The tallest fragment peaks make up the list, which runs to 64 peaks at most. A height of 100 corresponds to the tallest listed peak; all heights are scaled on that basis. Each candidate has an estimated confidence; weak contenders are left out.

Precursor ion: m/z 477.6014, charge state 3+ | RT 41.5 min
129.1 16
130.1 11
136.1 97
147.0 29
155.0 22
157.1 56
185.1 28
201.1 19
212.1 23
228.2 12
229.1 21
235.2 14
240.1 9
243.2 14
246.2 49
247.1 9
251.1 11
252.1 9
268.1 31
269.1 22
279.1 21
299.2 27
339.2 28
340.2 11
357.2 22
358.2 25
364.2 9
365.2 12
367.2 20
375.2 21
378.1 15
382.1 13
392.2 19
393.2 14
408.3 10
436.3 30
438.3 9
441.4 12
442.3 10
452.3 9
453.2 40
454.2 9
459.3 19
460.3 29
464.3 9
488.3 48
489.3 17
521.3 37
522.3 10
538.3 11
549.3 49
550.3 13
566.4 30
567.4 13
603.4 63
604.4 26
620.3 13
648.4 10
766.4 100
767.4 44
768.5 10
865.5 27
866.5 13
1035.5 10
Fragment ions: [(147.0, "y1"), (246.2, "y2"), (375.2, "y3"), (488.3, "y4"), (603.4, "y5"), (766.4, "y6"), (865.5, "y7"), (1035.5, "y9"), (185.1, "b2"), (299.2, "b3"), (453.2, "b5"), (566.4, "b6"), (129.1, "y1-H2O"), (228.2, "y2-H2O"), (357.2, "y3-H2O"), (358.2, "y3-NH3"), (436.3, "b5-NH3"), (157.1, "a2"), (136.1, "immonium Y"), (454.2, "b5 13C"), (489.3, "y4 13C"), (567.4, "b6 13C"), (604.4, "y5 13C"), (767.4, "y6 13C"), (866.5, "y7 13C")]
Plausible peptides:
1) ALNPGLVYDIEVK, confident, 99%
Error: +0.5 ppm
Share of listed intensity explained: 57%
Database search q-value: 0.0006
Precursor neutral mass: 1429.782 Da

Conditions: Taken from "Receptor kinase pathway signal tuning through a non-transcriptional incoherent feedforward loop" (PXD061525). The sample was obtained from Arabidopsis thaliana. The study asks how CLE45 peptide signalling through the receptor kinase BAM3 regulates its downstream effector MAKR5 in Arabidopsis vascular development. MAKR5-GFP was immunoprecipitated from wild-type or bam3-2 backgrounds after mock or CLE45 treatment in three experiments (roots, seedlings, VISUAL-assay cotyledons). Interactors and MAKR5 phosphorylation were analysed by LC-MS/MS. Recorded for this sample: treatment: CLE45 peptide; material: cotyledons (VISUAL assay); dose: 100 nM; time: 30 min treatment; extract: anti-GFP immunoprecipitate, MAKR5 gel band 60-100 kDa. Protease: trypsin. Mass spectrometer: Orbitrap Fusion. The fragment scans are low resolution (about ±0.5 m/z).